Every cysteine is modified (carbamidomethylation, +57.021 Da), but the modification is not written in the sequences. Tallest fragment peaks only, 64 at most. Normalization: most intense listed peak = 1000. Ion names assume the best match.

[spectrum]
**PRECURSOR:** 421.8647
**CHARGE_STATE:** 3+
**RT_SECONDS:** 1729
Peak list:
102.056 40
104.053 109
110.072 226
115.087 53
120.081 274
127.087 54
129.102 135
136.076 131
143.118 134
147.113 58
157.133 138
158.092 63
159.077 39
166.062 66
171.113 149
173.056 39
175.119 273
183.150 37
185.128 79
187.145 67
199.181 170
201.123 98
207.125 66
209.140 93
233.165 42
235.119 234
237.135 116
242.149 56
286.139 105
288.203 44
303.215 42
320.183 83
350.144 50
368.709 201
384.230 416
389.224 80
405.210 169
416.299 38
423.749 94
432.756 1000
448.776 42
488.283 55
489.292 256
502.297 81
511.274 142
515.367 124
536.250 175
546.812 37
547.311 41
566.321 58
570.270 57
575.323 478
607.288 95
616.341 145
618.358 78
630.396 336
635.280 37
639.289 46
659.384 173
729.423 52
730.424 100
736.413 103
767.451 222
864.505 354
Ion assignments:
175.119,y1
405.210,y3
536.250,y4
607.288,y5
237.135,b2
570.270,b5
158.092,y1-NH3
639.289,b6-H2O
209.140,a2
102.056,immonium E
104.053,immonium M
110.072,immonium H
120.081,immonium F
Likeliest peptide: HVADFSAMTER
Reliability: 99%
Next best: n/a
Modified residues: none
Chemical formula: C53H82N16O18S
Monoisotopic mass: 1262.5714 Da
Matched intensity: 20%
Cleavages seen: 6 of 10
Protein: Isoleucine--tRNA ligase (ileS, Q0RNN0)
Species: Frankia alni
Observed mass: 1262.572 Da
Residues whose order the peaks leave open: H1-V2, A3-F5, T9-E10

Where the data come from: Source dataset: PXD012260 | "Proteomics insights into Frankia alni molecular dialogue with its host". Source species: Frankia alni ACN14a. The sample: strain: ACN14a. Enzyme used for proteolysis: trypsin. Run on Q Exactive.